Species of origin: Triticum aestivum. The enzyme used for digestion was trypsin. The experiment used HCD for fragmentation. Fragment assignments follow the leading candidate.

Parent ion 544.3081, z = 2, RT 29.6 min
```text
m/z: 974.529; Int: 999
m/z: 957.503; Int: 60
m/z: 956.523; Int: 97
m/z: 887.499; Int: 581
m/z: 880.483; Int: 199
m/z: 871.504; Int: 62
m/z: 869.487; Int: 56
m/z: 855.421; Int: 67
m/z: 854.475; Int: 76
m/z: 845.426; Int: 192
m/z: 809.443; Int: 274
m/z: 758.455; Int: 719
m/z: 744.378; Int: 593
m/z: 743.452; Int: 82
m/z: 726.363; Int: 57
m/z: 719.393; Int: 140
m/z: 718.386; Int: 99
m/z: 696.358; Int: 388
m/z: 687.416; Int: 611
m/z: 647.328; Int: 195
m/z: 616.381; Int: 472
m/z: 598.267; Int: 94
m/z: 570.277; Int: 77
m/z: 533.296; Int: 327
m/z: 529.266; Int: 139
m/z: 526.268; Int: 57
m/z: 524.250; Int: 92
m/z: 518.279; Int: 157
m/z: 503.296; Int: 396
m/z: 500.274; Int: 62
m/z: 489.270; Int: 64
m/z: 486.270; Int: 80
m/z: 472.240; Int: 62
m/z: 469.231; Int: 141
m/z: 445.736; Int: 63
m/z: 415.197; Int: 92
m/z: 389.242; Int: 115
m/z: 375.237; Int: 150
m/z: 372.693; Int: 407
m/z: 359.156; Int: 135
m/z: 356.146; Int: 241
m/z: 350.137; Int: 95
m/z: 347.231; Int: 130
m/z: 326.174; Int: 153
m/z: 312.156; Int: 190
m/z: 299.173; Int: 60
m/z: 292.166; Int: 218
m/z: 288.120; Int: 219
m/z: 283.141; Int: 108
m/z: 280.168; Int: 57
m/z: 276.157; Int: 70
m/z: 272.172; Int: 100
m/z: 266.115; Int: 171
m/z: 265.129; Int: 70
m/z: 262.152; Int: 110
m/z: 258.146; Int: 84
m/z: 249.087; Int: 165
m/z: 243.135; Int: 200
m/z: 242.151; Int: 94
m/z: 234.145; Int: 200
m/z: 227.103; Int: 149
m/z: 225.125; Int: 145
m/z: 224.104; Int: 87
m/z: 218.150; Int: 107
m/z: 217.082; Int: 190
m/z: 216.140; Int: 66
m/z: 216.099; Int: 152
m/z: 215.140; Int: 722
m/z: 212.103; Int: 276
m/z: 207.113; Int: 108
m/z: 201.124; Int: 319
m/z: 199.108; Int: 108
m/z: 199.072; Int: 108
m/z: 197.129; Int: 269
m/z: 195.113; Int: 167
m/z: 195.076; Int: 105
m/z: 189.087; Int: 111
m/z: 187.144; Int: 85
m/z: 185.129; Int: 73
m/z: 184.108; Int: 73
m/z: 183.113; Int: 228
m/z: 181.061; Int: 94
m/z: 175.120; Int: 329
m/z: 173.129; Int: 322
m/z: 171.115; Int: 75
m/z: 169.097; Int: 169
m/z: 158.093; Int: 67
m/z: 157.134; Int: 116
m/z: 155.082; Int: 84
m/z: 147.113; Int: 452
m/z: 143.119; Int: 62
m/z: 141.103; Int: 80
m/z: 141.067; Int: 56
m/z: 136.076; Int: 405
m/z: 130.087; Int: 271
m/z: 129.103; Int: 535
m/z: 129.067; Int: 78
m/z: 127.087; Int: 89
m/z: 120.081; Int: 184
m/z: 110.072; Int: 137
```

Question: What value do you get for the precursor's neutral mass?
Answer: In daltons, 1086.602, from (m/z − 1.00728) × 2.

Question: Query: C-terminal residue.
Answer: R (arginine).

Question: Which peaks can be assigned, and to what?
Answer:
ion	m/z
y1	175.120
y2	262.152
y3	375.237
y4	503.296
y5	616.381
y6	687.416
y7	758.455
y8	887.499
y9	974.529
b2	201.124
b5	472.240
y1-NH3	158.093
y4-NH3	486.270
y8-H2O	869.487
y9-H2O	956.523
y9-NH3	957.503
b2-H2O	183.113
b3-H2O	312.156
b7-NH3	696.358
b8-NH3	809.443
a2	173.129
internal-SEA	288.120
internal-SEAA	359.156

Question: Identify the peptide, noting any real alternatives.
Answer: ISEAAIQISR
Confidence: 99%